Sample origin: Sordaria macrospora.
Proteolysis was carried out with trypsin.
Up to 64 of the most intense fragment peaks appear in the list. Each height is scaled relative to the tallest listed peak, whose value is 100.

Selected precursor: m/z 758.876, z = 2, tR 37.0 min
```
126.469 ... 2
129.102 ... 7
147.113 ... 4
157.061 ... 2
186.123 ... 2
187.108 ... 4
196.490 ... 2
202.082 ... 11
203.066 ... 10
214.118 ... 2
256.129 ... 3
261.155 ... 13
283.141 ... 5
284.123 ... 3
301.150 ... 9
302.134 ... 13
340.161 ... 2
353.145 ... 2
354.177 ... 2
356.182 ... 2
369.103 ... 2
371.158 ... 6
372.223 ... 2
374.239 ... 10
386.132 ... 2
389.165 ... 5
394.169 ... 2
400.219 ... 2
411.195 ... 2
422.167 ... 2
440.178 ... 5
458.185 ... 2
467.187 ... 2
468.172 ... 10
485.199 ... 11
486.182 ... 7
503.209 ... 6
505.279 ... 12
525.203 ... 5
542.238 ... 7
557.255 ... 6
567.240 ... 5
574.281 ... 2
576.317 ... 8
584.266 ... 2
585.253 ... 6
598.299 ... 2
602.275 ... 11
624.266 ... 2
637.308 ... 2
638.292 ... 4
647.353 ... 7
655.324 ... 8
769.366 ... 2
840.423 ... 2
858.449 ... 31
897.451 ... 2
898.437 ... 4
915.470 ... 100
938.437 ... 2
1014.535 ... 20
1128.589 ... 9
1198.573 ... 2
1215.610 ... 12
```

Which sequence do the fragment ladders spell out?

A precursor at m/z 758.876 with charge 2+ means a neutral mass of 1515.737 Da.

Series: y; read from: C-terminus; start: water plus a proton (19.018):
y1 147.113: +128.095 = K
y2 261.155: +114.042 = N
y3 374.239: +113.084 = L/I
y4 505.279: +131.040 = M
y5 576.317: +71.038 = A
y6 647.353: +71.036 = A
y8 858.449: +211.096 = a mass that would fit N + P
y9 915.470: +57.021 = G
y10 1014.535: +99.065 = V
y11 1128.589: +114.054 = N
y12 1215.610: +87.021 = S
Spacing between the final y ion and MH+: 301.13 = unidentified residues

Start at 1.007 (a proton) and follow the b series from the N-terminus:
b2 203.066: +202.059 = a mass that would fit A + M, or D + S
b3 302.134: +99.068 = V
b4 389.165: +87.031 = S
b5 503.209: +114.044 = N
b6 602.275: +99.066 = V

What the steps support is [gap 202.059]VSNVG[gap 211.096]AAMLNK; they leave the rest open. Leu and Ile weigh the same, so both are written L.

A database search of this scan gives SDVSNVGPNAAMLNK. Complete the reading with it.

202.059 = SD (calculated 202.059)
211.096 = PN (calculated 211.096)
The peptide's calculated mass is 1515.735 Da.

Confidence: near certain
Fragment ions:
129.102  y1-H2O+
147.113  y1+
186.123  internal NV-CO
187.108  internal VS
202.082  internal SN
203.066  b2+
214.118  internal NV
261.155  y2+
283.141  internal PNA
284.123  b3-H2O+
301.150  internal VSN
302.134  b3+
340.161  internal GPNA
354.177  internal PNAA
371.158  b4-H2O+
374.239  y3+
389.165  b4+
400.219  internal VSNV
485.199  b5-H2O+
486.182  b5-NH3+
503.209  b5+
505.279  y4+
574.281  a6+
576.317  y5+
584.266  b6-H2O+
585.253  b6-NH3+
598.299  internal PNAAML
602.275  b6+
647.353  y6+
858.449  y8+
898.437  y9-NH3+
915.470  y9+
1014.535  y10+
1128.589  y11+
1215.610  y12+